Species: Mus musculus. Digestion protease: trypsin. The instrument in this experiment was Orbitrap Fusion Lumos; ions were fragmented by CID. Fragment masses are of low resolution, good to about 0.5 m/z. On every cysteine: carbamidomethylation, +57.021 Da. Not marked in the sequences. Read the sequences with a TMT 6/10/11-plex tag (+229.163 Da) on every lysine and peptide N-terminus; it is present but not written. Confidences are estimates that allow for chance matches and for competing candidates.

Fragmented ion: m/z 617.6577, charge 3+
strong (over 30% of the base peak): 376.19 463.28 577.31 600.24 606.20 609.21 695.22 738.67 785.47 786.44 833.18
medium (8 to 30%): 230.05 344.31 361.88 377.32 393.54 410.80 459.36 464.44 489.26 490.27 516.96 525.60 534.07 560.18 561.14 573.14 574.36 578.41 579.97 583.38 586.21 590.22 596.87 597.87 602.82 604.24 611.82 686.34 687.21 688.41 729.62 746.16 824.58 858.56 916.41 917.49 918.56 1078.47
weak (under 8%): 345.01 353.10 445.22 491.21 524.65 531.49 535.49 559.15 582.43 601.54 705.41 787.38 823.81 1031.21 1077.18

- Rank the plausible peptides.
  DDILVMDDQNSK - near certain, 99%

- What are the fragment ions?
  b5 (785.47); b11^2 (738.67); y1 (376.19); y2 (463.28); b10^2 (695.22); y3 (577.31); b5 isotope (786.44); b4 (686.34); prec-H2O^3 (611.82); b6 (916.41); y1 isotope (377.32); y8^2 (583.38); y3 isotope (578.41); y2 isotope (464.44); y5^2 (410.80); y4 (705.41); b1 (345.01); y7-H2O^2 (524.65); y2-H2O (445.22); y4^2 (353.10)

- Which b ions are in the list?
  b1, b4, b5, b6, b10 and b11.

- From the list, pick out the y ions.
  y1, y2, y3, y4, y5 and y8.

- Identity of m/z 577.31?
  Identity of m/z 577.31: y3 - the last 3 residues (NSK), charge 1+.

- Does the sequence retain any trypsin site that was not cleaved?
  No missed cleavages.